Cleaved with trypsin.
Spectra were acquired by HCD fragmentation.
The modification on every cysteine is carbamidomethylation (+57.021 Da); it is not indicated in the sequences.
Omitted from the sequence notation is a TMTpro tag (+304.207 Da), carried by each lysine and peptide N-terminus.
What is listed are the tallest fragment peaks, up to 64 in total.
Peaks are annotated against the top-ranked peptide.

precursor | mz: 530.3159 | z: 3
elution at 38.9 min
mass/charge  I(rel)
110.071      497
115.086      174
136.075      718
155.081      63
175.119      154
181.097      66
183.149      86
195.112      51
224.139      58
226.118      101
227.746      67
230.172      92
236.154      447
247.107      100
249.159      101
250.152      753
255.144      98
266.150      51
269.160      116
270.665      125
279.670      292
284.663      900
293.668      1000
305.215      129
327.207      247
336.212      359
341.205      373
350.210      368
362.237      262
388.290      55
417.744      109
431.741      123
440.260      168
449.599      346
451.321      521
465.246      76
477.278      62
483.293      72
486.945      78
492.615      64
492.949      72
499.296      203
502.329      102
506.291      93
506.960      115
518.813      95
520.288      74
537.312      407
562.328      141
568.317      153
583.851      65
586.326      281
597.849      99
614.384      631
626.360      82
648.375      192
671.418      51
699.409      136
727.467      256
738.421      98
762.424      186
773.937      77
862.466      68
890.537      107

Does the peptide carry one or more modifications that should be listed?
None.

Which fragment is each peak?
[(451.321, "y1+ +K"), (614.384, "y2+ +Y"), (727.467, "y3+ +L"), (890.537, "y4+ +Y"), (362.237, "b1+ +G"), (499.296, "b2+ +H"), (250.152, "b2++"), (586.326, "b3+ +S"), (293.668, "b3++"), (699.409, "b4+ +L"), (350.210, "b4++"), (431.741, "b5++ +Y"), (537.312, "y6-NH3++"), (568.317, "b3-H2O+"), (284.663, "b3-H2O++"), (341.205, "b4-H2O++"), (671.418, "a4+"), (110.071, "imm H"), (136.075, "imm Y"), (305.215, "tag ion")]

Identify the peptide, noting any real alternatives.
GHSLYLYK - 99%